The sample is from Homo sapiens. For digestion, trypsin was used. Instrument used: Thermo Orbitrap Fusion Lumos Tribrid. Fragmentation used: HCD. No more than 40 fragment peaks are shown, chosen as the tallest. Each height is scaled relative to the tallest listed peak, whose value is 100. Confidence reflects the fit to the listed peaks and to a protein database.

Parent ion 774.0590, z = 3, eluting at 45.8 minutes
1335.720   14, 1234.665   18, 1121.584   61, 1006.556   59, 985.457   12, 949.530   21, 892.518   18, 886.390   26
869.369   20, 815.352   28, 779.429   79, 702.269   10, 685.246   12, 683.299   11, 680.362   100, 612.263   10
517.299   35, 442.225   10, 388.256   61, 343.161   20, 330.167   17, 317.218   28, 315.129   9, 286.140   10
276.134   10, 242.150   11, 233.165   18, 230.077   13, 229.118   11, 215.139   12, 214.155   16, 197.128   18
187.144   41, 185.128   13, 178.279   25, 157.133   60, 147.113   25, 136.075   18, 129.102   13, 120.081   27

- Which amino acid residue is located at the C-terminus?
  Lysine, symbol K.

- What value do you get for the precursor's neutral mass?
  It is 2319.155 Da, since (m/z − 1.00728) × 3 gives that value.

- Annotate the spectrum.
  129.102 y1-H2O
136.075 imm(Y)
147.113 y1
157.133 a2
185.128 b2
187.144 internal TL-CO
197.128 internal TL-H2O
215.139 internal TL
229.118 internal LD
230.077 internal DGG
242.150 internal AGL
286.140 internal DAV
315.129 internal NEA
317.218 y3
330.167 internal TLD
343.161 internal LDGG
388.256 y4
517.299 y5
612.263 b6-NH3
680.362 y6
683.299 b7-NH3
779.429 y7
815.352 b8
869.369 b9-NH3
886.390 b9
892.518 y8
949.530 y9
985.457 b10
1006.556 y10
1121.584 y11
1234.665 y12
1335.720 y13

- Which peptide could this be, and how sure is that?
  AISNNEADAVTLDGGLVYEAGLK (99%)

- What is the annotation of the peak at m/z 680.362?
  That's y6 at m/z 680.362, in other words the last 6 residues (YEAGLK), charge 1+.

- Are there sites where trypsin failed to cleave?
  No missed cleavages.

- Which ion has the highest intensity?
  m/z: 680.362 | Ion: y6 | Description: the last 6 residues (YEAGLK), charge 1+

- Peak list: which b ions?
  b2, b8, b9 and b10.